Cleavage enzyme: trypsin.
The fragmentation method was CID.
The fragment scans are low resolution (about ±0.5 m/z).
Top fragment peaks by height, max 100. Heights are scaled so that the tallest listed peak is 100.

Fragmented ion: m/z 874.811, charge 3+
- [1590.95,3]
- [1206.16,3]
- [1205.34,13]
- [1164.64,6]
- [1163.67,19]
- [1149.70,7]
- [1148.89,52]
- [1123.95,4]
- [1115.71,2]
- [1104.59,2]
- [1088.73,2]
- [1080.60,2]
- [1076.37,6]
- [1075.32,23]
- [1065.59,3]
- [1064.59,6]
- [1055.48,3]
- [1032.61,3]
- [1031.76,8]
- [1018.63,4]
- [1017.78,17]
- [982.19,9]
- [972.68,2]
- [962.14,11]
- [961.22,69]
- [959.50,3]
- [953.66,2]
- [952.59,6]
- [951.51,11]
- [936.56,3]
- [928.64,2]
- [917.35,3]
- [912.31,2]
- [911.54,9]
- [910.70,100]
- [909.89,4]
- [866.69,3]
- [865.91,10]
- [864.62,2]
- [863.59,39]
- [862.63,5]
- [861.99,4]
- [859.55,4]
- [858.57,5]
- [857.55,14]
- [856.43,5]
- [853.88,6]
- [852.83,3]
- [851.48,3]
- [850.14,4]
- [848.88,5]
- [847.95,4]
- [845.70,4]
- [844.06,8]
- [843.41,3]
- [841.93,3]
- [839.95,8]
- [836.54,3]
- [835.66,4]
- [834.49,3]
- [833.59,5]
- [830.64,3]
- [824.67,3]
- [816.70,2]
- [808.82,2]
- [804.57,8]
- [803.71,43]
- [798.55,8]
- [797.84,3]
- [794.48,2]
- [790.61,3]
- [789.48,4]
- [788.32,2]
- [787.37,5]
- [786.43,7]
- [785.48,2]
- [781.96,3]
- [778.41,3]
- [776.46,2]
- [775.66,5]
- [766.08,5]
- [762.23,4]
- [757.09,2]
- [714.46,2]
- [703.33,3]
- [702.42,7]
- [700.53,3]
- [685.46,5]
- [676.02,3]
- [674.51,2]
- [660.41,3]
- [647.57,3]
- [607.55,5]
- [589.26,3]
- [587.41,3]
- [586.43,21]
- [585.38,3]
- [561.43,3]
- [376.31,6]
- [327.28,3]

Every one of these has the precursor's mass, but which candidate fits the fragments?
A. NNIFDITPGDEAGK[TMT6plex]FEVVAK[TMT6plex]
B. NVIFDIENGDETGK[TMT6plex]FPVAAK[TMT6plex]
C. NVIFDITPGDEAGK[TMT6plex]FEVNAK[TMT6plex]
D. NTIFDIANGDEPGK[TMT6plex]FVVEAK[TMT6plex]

Answer: C

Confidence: high, 99%
Matched peaks: 327.28 -> b3, 376.31 -> y1, 561.43 -> y3, 589.26 -> b5, 660.41 -> y4, 702.42 -> b6, 703.33 -> b6+i, 786.43 -> b7-NH3, 789.48 -> y5, 803.71 -> y18^3 or b7, 833.59 -> y11^2, 844.06 -> b14^2, 861.99 -> y12^2, 910.70 -> y13^2, 936.56 -> y6, 961.22 -> y14^2, 982.19 -> b16^2, 1017.78 -> y15^2, 1075.32 -> y16^2, 1148.89 -> y17^2, 1205.34 -> y18^2